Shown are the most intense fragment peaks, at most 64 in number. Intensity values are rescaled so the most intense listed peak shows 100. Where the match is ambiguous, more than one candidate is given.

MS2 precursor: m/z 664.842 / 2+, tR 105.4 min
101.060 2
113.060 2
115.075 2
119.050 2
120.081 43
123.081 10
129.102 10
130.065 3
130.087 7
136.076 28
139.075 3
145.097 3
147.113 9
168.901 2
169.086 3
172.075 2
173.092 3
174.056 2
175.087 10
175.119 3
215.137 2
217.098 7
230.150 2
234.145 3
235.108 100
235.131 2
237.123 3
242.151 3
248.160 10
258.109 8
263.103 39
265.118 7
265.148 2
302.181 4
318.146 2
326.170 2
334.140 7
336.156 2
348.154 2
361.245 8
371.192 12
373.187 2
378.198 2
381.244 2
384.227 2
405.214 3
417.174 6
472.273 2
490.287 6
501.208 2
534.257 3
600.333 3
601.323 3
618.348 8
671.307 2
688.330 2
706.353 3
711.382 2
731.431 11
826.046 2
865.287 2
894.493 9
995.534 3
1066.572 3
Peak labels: 120.081: imm. F | 129.102: y1-H2O | 130.087: y1-NH3 | 136.076: imm. Y | 145.097: internal AT-CO | 147.113: y1 | 173.092: internal AT | 215.137: internal LT | 230.150: y2-H2O | 235.108: a2 | 237.123: internal TY-CO | 242.151: internal IQ | 248.160: y2 | 258.109: internal QE | 263.103: b2 | 265.118: internal TY | 318.146: internal ATY-H2O | 334.140: b3 | 336.156: internal ATY | 361.245: y3 | 371.192: internal IQE | 405.214: internal YIQ | 417.174: b4-H2O | 472.273: y4-H2O | 490.287: y4 | 534.257: internal YIQE | 600.333: y5-H2O | 601.323: y5-NH3 | 618.348: y5 | 731.431: y6 | 894.493: y7 | 995.534: y8 | 1066.572: y9
Peptide candidates:
1. DFATYIQELTK, 0.99
Backbone bonds with an ion: 9 of 10
Source protein: UDP-glucuronate decarboxylase (PHATRDRAFT_41531, B7GEG7)
Residues: 434-444
Species: Phaeodactylum tricornutum
Neutral mass: 1327.669 Da

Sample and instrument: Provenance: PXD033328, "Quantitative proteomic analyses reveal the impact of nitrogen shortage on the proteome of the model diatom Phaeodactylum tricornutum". The sample is from Phaeodactylum tricornutum. The peptides come from proteins digested with trypsin. The peptide ions were fragmented by HCD; the mass spectrometer was Q Exactive HF.